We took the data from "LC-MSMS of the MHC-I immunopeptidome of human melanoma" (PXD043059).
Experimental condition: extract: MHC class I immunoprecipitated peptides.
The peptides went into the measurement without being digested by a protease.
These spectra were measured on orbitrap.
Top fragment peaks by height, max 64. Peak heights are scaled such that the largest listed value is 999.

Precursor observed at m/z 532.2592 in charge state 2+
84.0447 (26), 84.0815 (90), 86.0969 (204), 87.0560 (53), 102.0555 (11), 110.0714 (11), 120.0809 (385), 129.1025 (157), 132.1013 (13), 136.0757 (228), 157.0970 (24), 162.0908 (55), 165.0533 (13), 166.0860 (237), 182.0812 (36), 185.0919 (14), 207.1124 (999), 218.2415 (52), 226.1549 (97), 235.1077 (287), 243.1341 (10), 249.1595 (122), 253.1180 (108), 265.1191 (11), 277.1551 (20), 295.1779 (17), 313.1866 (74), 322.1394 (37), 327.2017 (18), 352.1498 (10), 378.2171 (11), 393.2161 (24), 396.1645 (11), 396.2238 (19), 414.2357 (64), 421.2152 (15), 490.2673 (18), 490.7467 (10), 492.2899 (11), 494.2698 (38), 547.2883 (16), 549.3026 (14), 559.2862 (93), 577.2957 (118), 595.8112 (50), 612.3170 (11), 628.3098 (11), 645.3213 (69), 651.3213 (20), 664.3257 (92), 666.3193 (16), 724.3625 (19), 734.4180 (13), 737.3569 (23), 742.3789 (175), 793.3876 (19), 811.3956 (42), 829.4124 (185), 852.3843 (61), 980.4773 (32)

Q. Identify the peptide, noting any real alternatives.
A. SFSPKTYSF
Certainty: 99%

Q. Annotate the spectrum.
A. y1 (166.0860), y2 (253.1180), y5 (645.3213), y6 (742.3789), y7 (829.4124), b2 (235.1077), b3 (322.1394), b5 (547.2883), b7 (811.3956), y6-H2O (724.3625), b7-H2O (793.3876), a2 (207.1124), int. SP-CO (157.0970), int. SP (185.0919), int. PK (226.1549), int. TY (265.1191), int. SPK-H2O (295.1779), int. SPK (313.1866), int. PKT (327.2017), int. TYS (352.1498), int. KTY (393.2161), int. SPKT (414.2357), int. PKTY (490.2673), int. PKTYS (577.2957), immonium K-NH3 (84.0815), immonium F (120.0809), immonium Y (136.0757)

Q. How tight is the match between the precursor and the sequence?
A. The calculated m/z comes out at 532.2584, for an error of +1.5 ppm.

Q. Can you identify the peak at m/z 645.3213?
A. The signal at m/z 645.3213 is annotated y5: the last 5 residues (KTYSF), charge 1+.